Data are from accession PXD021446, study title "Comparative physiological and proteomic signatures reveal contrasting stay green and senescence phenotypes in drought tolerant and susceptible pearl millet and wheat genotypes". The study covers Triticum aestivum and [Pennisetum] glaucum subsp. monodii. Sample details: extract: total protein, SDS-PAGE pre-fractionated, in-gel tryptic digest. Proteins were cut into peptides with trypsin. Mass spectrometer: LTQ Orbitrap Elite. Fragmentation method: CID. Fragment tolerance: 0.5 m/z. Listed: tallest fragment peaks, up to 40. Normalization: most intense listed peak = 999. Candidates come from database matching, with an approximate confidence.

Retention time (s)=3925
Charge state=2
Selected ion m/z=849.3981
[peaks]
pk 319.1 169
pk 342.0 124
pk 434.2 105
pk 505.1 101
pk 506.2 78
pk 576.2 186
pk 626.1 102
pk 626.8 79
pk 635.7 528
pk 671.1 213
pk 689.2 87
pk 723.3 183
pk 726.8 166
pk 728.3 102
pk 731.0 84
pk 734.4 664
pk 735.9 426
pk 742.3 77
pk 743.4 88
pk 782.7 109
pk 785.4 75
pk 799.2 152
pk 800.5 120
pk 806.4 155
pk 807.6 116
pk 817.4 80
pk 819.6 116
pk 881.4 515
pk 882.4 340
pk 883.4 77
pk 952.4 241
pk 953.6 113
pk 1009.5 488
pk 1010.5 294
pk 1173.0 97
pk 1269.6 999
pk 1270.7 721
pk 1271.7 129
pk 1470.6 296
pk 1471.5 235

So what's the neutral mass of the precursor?
1696.782 Da. Working: subtract the proton mass 1.00728 from the m/z, then multiply by 2.

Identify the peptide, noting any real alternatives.
VQGGSPYGAGTFAADGSR (prob. 0.99)

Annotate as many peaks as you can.
319.1 is y3+, 342.0 is b4+, 434.2 is y4+, 505.1 is y5+, 576.2 is y6+, 635.7 is y13++, 689.2 is b7+, 723.3 is y7+, 726.8 is y16-H2O++, 728.3 is b8-H2O+, 735.9 is y16++, 806.4 is y8-H2O+, 817.4 is b9+, 881.4 is y9+, 882.4 is y9+ iso1, 952.4 is y10+, 953.6 is y10+ iso1, 1009.5 is y11+, 1010.5 is y11+ iso1, 1269.6 is y13+, 1270.7 is y13+ iso1, 1470.6 is y16+, 1471.5 is y16+ iso1